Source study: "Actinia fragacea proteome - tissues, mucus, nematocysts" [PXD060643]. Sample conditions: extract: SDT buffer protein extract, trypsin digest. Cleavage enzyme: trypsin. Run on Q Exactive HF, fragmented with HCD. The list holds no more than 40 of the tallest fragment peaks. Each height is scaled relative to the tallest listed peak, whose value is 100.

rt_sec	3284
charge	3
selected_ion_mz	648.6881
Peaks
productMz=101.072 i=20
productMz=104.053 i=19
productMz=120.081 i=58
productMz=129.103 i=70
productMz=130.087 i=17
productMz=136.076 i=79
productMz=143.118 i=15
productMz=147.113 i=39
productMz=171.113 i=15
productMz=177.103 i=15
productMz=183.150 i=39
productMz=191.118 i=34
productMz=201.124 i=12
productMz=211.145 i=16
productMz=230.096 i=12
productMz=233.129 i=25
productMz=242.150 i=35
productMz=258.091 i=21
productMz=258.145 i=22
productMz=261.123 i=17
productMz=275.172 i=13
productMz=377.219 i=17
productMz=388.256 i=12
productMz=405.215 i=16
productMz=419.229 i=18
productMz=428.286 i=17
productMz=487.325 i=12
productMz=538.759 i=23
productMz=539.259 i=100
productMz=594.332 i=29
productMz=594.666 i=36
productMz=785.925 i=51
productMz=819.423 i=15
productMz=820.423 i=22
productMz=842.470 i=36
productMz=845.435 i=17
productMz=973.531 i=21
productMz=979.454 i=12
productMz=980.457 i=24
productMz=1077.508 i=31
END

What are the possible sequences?
YPLGLQDAIKNEDVLQK
Probability correct: 99%

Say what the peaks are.
101.072 = Imm-Q; 129.103 = y(1)-H2O; 130.087 = y(1)-NH3; 136.076 = Imm-Y; 147.113 = y(1); 233.129 = a(2); 258.145 = y(2)-NH3; 261.123 = b(2); 275.172 = y(2); 388.256 = y(3); 487.325 = y(4); 594.332 = y(16)^3; 594.666 = y(16)^3 iso1; 785.925 = y(14)^2; 842.470 = y(15)^2; 845.435 = y(7); 973.531 = y(8)